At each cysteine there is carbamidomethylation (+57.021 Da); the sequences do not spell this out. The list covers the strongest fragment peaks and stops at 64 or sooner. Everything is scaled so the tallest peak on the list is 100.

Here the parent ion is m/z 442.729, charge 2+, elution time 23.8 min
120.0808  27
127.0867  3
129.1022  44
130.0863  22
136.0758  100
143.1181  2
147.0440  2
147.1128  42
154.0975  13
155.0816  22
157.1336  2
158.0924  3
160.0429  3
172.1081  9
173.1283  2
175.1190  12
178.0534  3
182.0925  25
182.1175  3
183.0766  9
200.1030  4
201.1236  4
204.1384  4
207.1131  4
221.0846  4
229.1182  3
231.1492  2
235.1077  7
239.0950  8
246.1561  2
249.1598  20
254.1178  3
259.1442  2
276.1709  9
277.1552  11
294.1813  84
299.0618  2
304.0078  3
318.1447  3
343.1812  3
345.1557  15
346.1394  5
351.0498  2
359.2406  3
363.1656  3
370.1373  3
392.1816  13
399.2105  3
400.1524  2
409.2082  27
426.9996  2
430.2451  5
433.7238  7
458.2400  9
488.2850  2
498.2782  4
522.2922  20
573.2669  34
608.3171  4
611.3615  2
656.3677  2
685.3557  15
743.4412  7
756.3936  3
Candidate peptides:
1. QAYLDFK	99%
Mods: none
Calculated monoisotopic mass: 883.4440 Da
Backbone bonds with an ion: 6 of 6
Observed mass: 883.443 Da
Order not shown by the fragments: none
Identified fragments:
120.0808  27 [immonium F]
127.0867  3 [none]
129.1022  44 [y1-H2O]
130.0863  22 [y1-NH3]
136.0758  100 [immonium Y]
143.1181  2 [none]
147.0440  2 [none]
147.1128  42 [y1]
154.0975  13 [none]
155.0816  22 [none]
157.1336  2 [none]
158.0924  3 [none]
160.0429  3 [none]
172.1081  9 [a2]
173.1283  2 [none]
175.1190  12 [none]
178.0534  3 [none]
182.0925  25 [b2-H2O]
182.1175  3 [none]
183.0766  9 [b2-NH3]
200.1030  4 [b2]
201.1236  4 [LD-CO internal]
204.1384  4 [none]
207.1131  4 [AY-CO internal]
221.0846  4 [none]
229.1182  3 [LD internal]
231.1492  2 [none]
235.1077  7 [AY internal]
239.0950  8 [none]
246.1561  2 [none]
249.1598  20 [none]
254.1178  3 [none]
259.1442  2 [none]
276.1709  9 [y2-H2O]
277.1552  11 [y2-NH3]
294.1813  84 [y2]
299.0618  2 [none]
304.0078  3 [none]
318.1447  3 [none]
343.1812  3 [y5^2]
345.1557  15 [b3-H2O]
346.1394  5 [b3-NH3]
351.0498  2 [none]
359.2406  3 [none]
363.1656  3 [b3]
370.1373  3 [none]
392.1816  13 [y3-NH3]
399.2105  3 [none]
400.1524  2 [none]
409.2082  27 [y3]
426.9996  2 [none]
430.2451  5 [none]
433.7238  7 [precursor-H2O^2]
458.2400  9 [b4-H2O]
488.2850  2 [none]
498.2782  4 [none]
522.2922  20 [y4]
573.2669  34 [b5-H2O]
608.3171  4 [none]
611.3615  2 [none]
656.3677  2 [none]
685.3557  15 [y5]
743.4412  7 [none]
756.3936  3 [y6]

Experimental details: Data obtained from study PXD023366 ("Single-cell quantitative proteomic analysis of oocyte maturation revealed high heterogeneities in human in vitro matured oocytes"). Source organism: Homo sapiens. Recorded for this sample: material: oocyte (single cell); time: metaphase II; treatment: in vivo maturation. Protease for the digest: trypsin. Instrument: Q Exactive HF; fragmentation: HCD.